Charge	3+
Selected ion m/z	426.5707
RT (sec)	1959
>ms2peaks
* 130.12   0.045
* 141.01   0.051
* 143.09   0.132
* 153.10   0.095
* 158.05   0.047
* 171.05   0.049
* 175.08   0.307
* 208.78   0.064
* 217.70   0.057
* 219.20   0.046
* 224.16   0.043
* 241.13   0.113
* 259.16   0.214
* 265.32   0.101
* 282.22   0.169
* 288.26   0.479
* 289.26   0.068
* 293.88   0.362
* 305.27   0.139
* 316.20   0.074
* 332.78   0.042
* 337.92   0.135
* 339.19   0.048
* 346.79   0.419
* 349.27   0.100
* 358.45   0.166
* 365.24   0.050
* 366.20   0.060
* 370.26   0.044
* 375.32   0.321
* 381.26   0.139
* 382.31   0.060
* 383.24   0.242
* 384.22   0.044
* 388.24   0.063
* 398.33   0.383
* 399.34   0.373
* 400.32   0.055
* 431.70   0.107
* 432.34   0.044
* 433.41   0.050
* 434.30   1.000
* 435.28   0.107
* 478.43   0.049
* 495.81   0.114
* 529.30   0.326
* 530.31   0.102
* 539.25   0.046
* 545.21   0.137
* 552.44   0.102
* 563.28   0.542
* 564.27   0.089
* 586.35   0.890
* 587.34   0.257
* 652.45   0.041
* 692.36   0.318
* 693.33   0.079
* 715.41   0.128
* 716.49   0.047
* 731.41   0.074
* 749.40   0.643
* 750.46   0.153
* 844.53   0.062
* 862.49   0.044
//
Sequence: [iTRAQ8plex]-EEEGLQLR (50%); [iTRAQ8plex]-EEEGIQLR (50%)
Fragment annotation, assuming the first: 434.30 = b(1) | 586.35 = y(5) | 749.40 = b(4) | 563.28 = b(2) | 288.26 = y(2) | 346.79 = b(3)++ | 398.33 = y(3)-H2O | 293.88 = y(5)++ | 529.30 = y(4) | 375.32 = b(4)++ | 692.36 = b(3) | 175.08 = y(1) | 587.34 = y(5) iso1 | 358.45 = y(6)++ | 750.46 = b(4) iso1 | 545.21 = b(2)-H2O | 715.41 = y(6) | 495.81 = b(6)++ | 431.70 = b(5)++ | 435.28 = b(1) iso1 | 530.31 = y(4) iso1 | 552.44 = b(7)++ | 265.32 = y(4)++ | 349.27 = y(6)-H2O++ | 564.27 = b(2) iso1 | 693.33 = b(3) iso1 | 731.41 = b(4)-H2O | 208.78 = y(3)++ | 366.20 = b(4)-H2O++ | 158.05 = y(1)-NH3 | 716.49 = y(6) iso1 | 862.49 = b(5)

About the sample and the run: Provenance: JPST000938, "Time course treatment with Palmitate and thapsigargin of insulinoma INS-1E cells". The sample derives from Rattus rattus. Experimental condition: material: INS-1E insulinoma cells; strain: INS-1E. Proteolysis: trypsin. Run on LTQ Orbitrap Velos, fragmented with CID. Fragments were measured at unit resolution, so match them within 0.5 m/z.